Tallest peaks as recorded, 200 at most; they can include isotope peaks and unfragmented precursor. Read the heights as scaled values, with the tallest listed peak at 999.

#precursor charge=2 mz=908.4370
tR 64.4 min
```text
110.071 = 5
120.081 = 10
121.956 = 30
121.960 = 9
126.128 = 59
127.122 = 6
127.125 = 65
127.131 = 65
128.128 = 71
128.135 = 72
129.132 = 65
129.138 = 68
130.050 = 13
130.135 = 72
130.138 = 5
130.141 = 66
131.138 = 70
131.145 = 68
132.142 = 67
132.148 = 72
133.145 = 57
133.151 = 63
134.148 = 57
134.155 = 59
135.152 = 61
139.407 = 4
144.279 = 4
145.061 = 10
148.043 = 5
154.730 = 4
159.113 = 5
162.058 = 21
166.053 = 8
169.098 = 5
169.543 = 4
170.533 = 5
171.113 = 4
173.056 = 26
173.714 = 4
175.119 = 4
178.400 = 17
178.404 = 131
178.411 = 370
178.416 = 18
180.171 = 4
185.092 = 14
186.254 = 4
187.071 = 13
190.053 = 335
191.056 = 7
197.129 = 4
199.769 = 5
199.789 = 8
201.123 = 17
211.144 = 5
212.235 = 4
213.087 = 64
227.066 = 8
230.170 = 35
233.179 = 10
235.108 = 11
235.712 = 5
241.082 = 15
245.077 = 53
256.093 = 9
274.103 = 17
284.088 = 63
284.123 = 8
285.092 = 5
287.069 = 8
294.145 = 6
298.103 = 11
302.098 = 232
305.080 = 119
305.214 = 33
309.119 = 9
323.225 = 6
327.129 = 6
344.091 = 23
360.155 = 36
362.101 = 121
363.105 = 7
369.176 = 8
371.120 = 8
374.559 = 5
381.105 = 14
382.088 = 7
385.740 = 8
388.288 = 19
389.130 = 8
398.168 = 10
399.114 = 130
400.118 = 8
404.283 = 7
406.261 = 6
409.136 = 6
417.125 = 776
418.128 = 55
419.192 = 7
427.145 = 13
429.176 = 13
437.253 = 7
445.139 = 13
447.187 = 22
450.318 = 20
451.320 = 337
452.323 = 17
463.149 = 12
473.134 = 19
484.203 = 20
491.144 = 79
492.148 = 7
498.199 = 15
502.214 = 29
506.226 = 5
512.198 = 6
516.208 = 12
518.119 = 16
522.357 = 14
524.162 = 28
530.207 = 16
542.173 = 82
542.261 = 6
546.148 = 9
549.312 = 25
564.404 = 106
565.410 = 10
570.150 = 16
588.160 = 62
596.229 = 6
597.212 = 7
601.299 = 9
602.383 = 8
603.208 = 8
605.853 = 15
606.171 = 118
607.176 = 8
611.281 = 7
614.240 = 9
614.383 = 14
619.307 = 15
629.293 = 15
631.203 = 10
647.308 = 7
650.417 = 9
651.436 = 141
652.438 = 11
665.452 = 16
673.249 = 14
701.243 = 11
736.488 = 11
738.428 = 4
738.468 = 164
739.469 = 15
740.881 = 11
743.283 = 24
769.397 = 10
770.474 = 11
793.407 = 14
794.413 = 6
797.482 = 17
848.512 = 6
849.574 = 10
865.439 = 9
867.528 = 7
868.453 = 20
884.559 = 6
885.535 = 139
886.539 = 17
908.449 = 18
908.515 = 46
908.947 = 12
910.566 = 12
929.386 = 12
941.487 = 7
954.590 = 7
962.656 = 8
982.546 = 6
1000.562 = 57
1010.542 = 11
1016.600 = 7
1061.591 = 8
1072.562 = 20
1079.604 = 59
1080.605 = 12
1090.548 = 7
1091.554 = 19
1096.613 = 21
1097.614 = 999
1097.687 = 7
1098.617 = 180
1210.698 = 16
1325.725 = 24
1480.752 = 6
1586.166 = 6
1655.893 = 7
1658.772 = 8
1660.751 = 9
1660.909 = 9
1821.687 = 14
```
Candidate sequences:
* (+42.01)-M(+15.99)DGEDIPDFSSLK(+304.21), probability 99%
Error: +1.4 ppm
Matched intensity: 76%
Bonds covered: 12 of 12
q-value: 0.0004
Source protein: Nuclear distribution protein nudE-like 1 (NDEL1, Q9GZM8)
Peak identities: 120.08 -> imm. F, 126.13 -> reporter ion, 127.12 -> reporter ion, 127.13 -> reporter ion, 127.13 -> reporter ion, 128.13 -> reporter ion, 128.14 -> reporter ion, 129.13 -> reporter ion, 129.14 -> reporter ion, 130.14 -> reporter ion, 130.14 -> reporter ion, 130.14 -> reporter ion, 131.14 -> reporter ion, 131.15 -> reporter ion, 132.14 -> reporter ion, 132.15 -> reporter ion, 133.15 -> reporter ion, 133.15 -> reporter ion, 134.15 -> reporter ion, 134.16 -> reporter ion, 135.15 -> reporter ion, 145.06 -> internal DG-CO, 162.06 -> a1, 173.06 -> internal DG, 185.09 -> internal PD-CO, 187.07 -> internal GE, 190.05 -> b1, 191.06 -> b1 M+1, 201.12 -> internal SL, 211.14 -> internal IP, 213.09 -> internal PD, 227.07 -> internal ED-H2O, 235.11 -> internal FS, 241.08 -> b2-CH4SO, 245.08 -> internal ED, 284.09 -> internal DGE-H2O, 285.09 -> internal DGE-H2O M+1, 287.07 -> b2-H2O, 298.10 -> b3-CH4SO, 302.10 -> internal DGE, 305.08 -> b2, 305.21 -> whole tag, 344.09 -> b3-H2O, 360.16 -> internal PDF, 362.10 -> b3, 363.11 -> b3 M+1, 417.13 -> internal DGED, 418.13 -> internal DGED M+1, 427.15 -> b4-CH4SO, 447.19 -> internal PDFS, 451.32 -> y1, 452.32 -> y1 M+1, 463.15 -> a4, 473.13 -> b4-H2O, 491.14 -> b4, 492.15 -> b4 M+1, 542.17 -> b5-CH4SO, 549.31 -> y7^2, 564.40 -> y2, 565.41 -> y2 M+1, 588.16 -> b5-H2O, 605.85 -> y8^2, 606.17 -> b5, 607.18 -> b5 M+1, 647.31 -> internal PDFSSL, 651.44 -> y3, 652.44 -> y3 M+1, 701.24 -> b6-H2O, 738.47 -> y4, 739.47 -> y4 M+1, 867.53 -> y5-H2O, 885.54 -> y5, 886.54 -> y5 M+1, 982.55 -> y6-H2O, 1000.56 -> y6, 1079.60 -> y7-H2O, 1080.61 -> y7-H2O M+1, 1097.61 -> y7, 1098.62 -> y7 M+1, 1210.70 -> y8, 1325.73 -> y9

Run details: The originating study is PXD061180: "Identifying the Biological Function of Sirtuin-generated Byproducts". Sample species: Homo sapiens. The sample: strain: HCT116; material: cell lysate; extract: soluble fraction after 48-58 °C heat gradient; multiplexed treatments: water control, O-acetyl-ADP-ribose, ADP-ribose, nicotinamide, NAD, AMP (1 mM each). Cleavage enzyme: trypsin. Data were collected with HCD fragmentation on Orbitrap Fusion Lumos.